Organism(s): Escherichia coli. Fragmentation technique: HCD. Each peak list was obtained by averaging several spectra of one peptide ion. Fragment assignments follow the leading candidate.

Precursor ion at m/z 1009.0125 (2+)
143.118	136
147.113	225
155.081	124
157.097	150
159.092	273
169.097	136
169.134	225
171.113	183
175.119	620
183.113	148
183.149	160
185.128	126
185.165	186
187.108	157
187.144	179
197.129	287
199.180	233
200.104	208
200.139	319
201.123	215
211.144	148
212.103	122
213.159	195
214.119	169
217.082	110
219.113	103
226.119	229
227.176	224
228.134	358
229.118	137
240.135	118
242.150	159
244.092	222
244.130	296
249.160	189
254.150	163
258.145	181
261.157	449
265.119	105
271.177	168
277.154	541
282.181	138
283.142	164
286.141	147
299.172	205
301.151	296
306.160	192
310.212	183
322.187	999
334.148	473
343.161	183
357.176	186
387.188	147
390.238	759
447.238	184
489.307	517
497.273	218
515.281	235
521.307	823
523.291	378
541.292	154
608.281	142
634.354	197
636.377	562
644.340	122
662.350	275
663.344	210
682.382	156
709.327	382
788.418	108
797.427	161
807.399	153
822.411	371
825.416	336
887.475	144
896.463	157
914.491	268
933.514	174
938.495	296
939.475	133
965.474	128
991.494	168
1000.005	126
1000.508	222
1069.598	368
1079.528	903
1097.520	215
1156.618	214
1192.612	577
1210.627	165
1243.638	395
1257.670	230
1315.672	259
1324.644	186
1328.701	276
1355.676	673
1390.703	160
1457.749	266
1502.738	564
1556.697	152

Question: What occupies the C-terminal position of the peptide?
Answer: Arginine (R).

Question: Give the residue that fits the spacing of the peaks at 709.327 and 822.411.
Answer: A difference of 113.084 is observed; it matches leucine or isoleucine (L/I), residue mass 113.084.

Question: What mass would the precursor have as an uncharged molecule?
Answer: Multiplying (m/z − 1.00728) by 2 gives a neutral mass of 2016.010 Da.

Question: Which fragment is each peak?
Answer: 159.092 W immonium, 169.097 b2-NH3, 175.119 y1, 283.142 b3-H2O, 301.151 b3, 322.187 y2, 387.188 int. GDTL, 497.273 b5-H2O, 515.281 b5, 608.281 y5, 634.354 a6, 644.340 b6-H2O, 662.350 b6, 663.344 b6 isotope, 709.327 y6, 797.427 a7, 807.399 b7-H2O, 822.411 y7, 825.416 b7, 938.495 b8, 1000.005 precursor-H2O 2+, 1000.508 precursor-NH3 2+, 1079.528 y9, 1192.612 y10, 1355.676 y11, 1502.738 y12

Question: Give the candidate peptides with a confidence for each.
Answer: KGDTLFYIAWITGNDFR, 99%

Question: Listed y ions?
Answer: y1, y2, y5, y6, y7, y9, y10, y11 and y12.

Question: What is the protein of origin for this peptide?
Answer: Murein hydrolase activator NlpD (nlpD, P0ADA3), residues 127 to 143.